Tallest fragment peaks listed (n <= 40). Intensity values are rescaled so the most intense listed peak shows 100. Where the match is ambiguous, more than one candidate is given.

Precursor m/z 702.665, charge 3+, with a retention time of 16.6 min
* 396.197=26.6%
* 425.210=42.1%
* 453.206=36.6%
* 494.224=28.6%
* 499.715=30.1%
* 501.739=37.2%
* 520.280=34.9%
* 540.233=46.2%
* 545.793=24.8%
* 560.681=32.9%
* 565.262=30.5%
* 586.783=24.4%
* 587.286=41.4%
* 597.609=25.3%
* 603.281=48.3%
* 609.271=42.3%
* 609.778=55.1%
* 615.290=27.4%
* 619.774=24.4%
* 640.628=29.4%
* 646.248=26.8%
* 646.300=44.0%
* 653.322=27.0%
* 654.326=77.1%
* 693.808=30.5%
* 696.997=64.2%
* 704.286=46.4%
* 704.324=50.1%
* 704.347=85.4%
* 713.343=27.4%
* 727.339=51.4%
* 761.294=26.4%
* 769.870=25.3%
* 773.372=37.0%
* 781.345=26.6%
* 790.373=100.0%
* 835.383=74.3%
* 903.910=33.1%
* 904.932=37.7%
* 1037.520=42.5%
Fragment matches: 453.206 [y(3)]; 494.224 [y(8)-NH3^2]; 540.233 [y(4)]; 565.262 [b(6)]; 609.271 [b(12)^2]; 609.778 [b(12)^2 isotope]; 653.322 [y(5)]; 696.997 [precursor-NH3^3]; 727.339 [b(14)^2]; 790.373 [y(6)]; 835.383 [y(15)^2]; 903.910 [y(16)^2]
Potential peptides: {"AVEHGAHGLETDVHLSYDR": "fairly confident, 90%"}
PTMs: none | Formula: C90H136N28O31 | Backbone bonds with an ion: 8 of 18 | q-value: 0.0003 | Measured neutral mass: 2104.973 Da | Residues whose order the peaks leave open: A1-E3, G5-A6, H7-D12, Y17-R19

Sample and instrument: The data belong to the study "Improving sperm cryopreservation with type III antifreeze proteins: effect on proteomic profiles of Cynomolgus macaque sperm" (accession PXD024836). Recorded for this sample: organism: Macaca fascicularis; material: sperm. The protein sample was treated with trypsin for digestion. These spectra were measured on timsTOF Pro.